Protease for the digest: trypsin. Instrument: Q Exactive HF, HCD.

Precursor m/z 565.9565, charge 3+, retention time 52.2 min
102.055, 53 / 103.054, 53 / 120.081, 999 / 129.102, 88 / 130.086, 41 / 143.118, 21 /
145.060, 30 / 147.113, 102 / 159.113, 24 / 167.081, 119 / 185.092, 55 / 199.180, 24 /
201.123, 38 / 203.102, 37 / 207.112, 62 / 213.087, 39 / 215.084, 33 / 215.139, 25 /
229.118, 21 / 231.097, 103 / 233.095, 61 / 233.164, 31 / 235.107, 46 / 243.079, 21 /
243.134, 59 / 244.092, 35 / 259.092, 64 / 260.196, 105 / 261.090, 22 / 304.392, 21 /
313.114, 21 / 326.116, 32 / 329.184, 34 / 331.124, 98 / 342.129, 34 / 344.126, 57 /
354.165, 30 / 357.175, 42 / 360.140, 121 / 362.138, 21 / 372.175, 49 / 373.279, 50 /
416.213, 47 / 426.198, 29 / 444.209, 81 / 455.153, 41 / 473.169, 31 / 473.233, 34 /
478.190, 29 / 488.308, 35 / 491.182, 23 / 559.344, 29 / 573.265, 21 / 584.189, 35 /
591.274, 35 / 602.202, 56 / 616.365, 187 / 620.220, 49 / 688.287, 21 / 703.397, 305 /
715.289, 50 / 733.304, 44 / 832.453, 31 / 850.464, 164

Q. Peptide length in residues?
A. Number of residues: 15.

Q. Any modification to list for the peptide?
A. No modification to report.

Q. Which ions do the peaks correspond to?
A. 147.113 (y1) | 260.196 (y2) | 373.279 (y3) | 488.308 (y4) | 559.344 (y5) | 616.365 (y6) | 703.397 (y7) | 850.464 (y8) | 261.090 (b2) | 362.138 (b3) | 491.182 (b4) | 620.220 (b5) | 733.304 (b6) | 129.102 (y1-H2O) | 130.086 (y1-NH3) | 832.453 (y8-H2O) | 243.079 (b2-H2O) | 344.126 (b3-H2O) | 473.169 (b4-H2O) | 715.289 (b6-H2O) | 102.055 (a1) | 233.095 (a2) | 145.060 (internal-SG) | 201.123 (internal-DI-CO) | 203.102 (internal-TE-CO) | 207.112 (internal-FS-CO) | 213.087 (internal-TE-H2O) | 215.139 (internal-EL-CO) | 229.118 (internal-DI) | 231.097 (internal-TE) | 235.107 (internal-FS) | 243.134 (internal-EL) | 244.092 (internal-GAD) | 259.092 (internal-EE) | 331.124 (internal-SGAD) | 342.129 (internal-TEE-H2O) | 354.165 (internal-EEL-H2O) | 357.175 (internal-GADI) | 360.140 (internal-TEE) | 372.175 (internal-EEL) | 120.081 (immonium F)

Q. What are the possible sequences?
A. EMTEELLFSGADIIK, probability 99%

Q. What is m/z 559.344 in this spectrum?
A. m/z 559.344 is y5: the last 5 residues (ADIIK), charge 1+.

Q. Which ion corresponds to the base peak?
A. mz=120.081; ion=immonium F; description=the immonium ion of phenylalanine